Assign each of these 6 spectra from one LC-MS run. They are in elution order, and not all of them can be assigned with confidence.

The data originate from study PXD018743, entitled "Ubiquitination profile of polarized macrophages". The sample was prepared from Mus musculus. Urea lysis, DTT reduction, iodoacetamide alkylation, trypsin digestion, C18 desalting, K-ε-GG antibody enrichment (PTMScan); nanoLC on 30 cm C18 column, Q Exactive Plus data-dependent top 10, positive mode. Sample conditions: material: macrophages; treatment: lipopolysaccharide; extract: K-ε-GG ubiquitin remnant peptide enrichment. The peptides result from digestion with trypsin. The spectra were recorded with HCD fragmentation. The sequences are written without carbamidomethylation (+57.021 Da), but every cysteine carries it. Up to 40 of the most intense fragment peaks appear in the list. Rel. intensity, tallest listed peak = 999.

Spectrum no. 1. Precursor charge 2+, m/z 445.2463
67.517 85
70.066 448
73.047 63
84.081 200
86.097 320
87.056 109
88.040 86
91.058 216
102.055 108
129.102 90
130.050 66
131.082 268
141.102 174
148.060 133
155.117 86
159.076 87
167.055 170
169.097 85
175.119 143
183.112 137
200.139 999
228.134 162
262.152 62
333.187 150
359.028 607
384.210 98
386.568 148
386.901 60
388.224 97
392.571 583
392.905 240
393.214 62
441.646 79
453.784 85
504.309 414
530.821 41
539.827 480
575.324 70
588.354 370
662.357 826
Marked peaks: 200.139: a2 | 662.357: y5 | 86.097: imm L/I | 228.134: b2 | 333.187: y3 | 175.119: y1 | 87.056: a1 | 388.224: y6^2 | 575.324: y4 | 262.152: y2
ID: NISK[GG]ASR
How sure: 0.95
Mods: a diglycine remnant of ubiquitin on K4
Molecular formula: C35H64N14O13
Measured neutral mass: 888.478 Da

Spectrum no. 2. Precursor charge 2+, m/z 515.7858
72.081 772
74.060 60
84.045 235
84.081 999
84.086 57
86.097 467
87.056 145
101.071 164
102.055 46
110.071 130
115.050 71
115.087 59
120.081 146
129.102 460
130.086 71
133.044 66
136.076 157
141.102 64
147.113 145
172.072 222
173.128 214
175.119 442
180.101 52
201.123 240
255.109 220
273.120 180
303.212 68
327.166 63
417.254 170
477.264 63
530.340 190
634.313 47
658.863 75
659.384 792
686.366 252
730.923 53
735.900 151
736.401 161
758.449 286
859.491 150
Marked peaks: 86.097: imm L/I | 175.119: y1 | 758.449: y5 | 172.072: b2 | 255.109: b3-H2O | 273.120: b3 | 87.056: a1 | 74.060: imm T
ID: NGTK[GG]DLIR
How sure: 0.35
Not ruled out: anything else, 0.65
Measured neutral mass: 1029.557 Da

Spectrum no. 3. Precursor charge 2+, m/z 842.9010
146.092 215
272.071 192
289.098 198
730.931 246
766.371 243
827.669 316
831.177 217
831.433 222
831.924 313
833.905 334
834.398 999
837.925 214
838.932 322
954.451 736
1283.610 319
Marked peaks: 834.398: prec-NH3^2 | 954.451: y9 | 833.905: prec-H2O^2 | 1283.610: y11 | 766.371: y7 | 289.098: b2 | 272.071: b2-NH3
ID: QCISK[GG]STGQEYAAK
How sure: 0.90
Mods: a diglycine remnant of ubiquitin on K5
Molecular formula: C69H113N21O26S
From protein: Serine/threonine-protein kinase 17B (Stk17b, Q8BG48)
Protein's organism: Mus musculus
Measured neutral mass: 1683.787 Da

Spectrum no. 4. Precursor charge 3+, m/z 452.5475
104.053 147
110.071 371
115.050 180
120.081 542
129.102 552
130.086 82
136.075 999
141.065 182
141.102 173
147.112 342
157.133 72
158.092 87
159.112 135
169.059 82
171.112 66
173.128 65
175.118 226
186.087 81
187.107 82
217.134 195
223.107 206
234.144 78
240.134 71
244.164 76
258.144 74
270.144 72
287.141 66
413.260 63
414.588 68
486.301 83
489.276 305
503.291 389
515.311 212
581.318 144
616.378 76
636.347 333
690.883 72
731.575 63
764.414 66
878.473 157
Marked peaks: 129.102: y1-H2O | 120.081: imm F | 147.112: y1 | 878.473: y7 | 104.053: imm M | 130.086: y1-NH3 | 234.144: y2 | 270.144: y5^2
ID: NSEM[Oxidation]K[GG]PSFASK
How sure: 0.70
Not ruled out: anything else, 0.30
Measured neutral mass: 1354.621 Da

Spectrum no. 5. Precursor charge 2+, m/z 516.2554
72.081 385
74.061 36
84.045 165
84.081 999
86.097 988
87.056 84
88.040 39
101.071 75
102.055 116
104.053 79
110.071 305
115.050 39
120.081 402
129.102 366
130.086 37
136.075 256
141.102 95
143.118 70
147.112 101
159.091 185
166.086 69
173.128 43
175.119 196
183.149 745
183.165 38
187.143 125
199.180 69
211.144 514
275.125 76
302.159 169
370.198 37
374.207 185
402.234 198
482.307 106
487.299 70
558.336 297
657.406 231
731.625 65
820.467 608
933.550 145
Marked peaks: nothing assigned
ID: no confident match
Measured neutral mass: 1030.496 Da

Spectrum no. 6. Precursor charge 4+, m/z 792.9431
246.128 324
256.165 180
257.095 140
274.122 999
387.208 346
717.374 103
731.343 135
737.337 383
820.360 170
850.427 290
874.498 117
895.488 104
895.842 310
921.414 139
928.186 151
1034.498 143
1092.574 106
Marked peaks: 274.122: b2 | 387.208: b3 | 246.128: a2 | 820.360: y7 | 928.186: y27^3 | 1034.498: y9 | 921.414: y8 | 717.374: y13^2
ID: ICIVGPNGVGKSTLLLLLTGKLTPTNGEM[Oxidation]R
How sure: 0.60
Not ruled out: anything else, 0.40
Measured neutral mass: 3167.743 Da